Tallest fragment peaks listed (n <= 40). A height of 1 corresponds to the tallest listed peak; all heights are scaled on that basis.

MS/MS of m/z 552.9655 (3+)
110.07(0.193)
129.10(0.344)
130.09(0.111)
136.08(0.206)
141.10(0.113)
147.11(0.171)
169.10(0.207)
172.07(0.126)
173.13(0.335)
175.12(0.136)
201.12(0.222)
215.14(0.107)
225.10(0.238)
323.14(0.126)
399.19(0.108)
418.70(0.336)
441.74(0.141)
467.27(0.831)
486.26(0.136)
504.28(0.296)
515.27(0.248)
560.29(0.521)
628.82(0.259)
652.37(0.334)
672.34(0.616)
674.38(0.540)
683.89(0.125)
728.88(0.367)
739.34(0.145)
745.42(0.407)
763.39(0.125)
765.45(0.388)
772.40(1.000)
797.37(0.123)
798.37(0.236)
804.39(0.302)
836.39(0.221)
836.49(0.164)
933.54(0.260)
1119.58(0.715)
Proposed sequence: ISISHPNFREELSK, 0.90
Formula: C73H117N21O23
Theoretical neutral mass: 1655.8631 Da
Precursor error: +7.0 ppm
Matched intensity: 48%
Bond coverage: 6 of 13
Measured neutral mass: 1655.875 Da
Specificity: one end was not made by the enzyme
Residues the ladder does not order: P6-S13
Assignments: y13++ (772.40), y9 (1119.58), y11++ (672.34), y9++ (560.29), y12++ (728.88), y1-H2O (129.10), a2 (173.13), y10++ (628.82), y13+++ (515.27), internal SH (225.10), b2 (201.12), imm H (110.07), y1 (147.11), y12+++ (486.26), y13-H2O++ (763.39), y1-NH3 (130.09)

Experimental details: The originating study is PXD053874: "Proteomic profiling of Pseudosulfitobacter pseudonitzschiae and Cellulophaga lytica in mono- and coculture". The study's record names Cellulophaga lytica and Pseudosulfitobacter pseudonitzschiae. Recorded for this sample: material: cells from agar colonies; medium: RMAR agar (1.2% agar). Protease: trypsin. Measured on Orbitrap Exploris 480 (HCD).